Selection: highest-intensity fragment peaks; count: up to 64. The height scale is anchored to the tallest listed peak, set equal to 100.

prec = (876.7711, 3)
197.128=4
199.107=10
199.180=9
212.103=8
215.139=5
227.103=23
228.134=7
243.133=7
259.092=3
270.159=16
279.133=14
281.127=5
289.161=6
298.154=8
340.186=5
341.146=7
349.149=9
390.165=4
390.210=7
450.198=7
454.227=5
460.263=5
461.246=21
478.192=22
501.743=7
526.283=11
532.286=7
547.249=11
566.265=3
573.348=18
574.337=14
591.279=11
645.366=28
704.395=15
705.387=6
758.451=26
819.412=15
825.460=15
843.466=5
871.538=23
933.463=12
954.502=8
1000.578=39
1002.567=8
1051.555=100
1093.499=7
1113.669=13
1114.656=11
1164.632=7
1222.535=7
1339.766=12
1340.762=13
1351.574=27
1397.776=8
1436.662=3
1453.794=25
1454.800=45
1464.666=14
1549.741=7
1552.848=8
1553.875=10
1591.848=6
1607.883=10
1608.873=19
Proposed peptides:
- [+57.0215]-RVFIMDNC[+57.0215]EELIPEYLNFIR | moderate, 65%
Measured neutral mass: 2627.291 Da
Interpreted peaks: y6 at 825.46; y7 at 954.50; y8 at 1051.56; y8^2+ at 526.28; y9 at 1164.63; b3 at 460.26; b4 at 573.35; b5 at 704.40; b6 at 819.41; b7 at 933.46; b8 at 1093.50; b8^2+ at 547.25; b9 at 1222.54; b10 at 1351.57; b11 at 1464.67; y4-17 at 532.29; y5-17 at 645.37; a11 at 1436.66; internal IPE at 340.19; internal PEY at 390.17

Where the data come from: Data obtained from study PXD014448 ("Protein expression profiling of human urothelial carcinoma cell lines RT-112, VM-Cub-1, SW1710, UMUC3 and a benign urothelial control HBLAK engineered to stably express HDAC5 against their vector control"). The analysed material came from Homo sapiens. Experimental condition: strain: UM-UC-3; material: cultured cells; genotype: HDAC5 overexpression (lentiviral); health: urothelial carcinoma; medium: DMEM GlutaMAX with 10% fetal calf serum. Proteolysis was carried out with trypsin. Measured on Q Exactive (HCD).